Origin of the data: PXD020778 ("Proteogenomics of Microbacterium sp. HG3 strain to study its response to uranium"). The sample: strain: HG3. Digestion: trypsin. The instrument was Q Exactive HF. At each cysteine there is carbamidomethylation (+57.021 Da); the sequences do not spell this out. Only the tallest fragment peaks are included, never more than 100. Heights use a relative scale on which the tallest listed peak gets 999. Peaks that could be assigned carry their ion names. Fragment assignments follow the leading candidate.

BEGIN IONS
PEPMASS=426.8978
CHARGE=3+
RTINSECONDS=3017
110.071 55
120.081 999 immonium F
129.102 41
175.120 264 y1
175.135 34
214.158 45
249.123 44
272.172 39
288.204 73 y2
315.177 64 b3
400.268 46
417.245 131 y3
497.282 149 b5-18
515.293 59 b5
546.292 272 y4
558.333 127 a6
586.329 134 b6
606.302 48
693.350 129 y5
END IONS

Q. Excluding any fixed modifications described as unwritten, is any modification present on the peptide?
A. No, none.

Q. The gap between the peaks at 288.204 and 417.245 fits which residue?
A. The residue matching the gap of 129.041 is glutamate (E), residue mass 129.043.

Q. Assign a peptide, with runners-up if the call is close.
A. RSALSAFEELR
Certainty: very strong
Alternative assignments: n/a

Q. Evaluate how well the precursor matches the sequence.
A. Theory gives m/z 426.8982; the error is then -1.0 ppm.

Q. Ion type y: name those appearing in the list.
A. y1, y2, y3, y4 and y5.

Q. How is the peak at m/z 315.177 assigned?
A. The annotation at m/z 315.177 is b3, which stands for the first 3 residues (RSA), charge 1+.

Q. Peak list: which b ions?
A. b3, b5 and b6.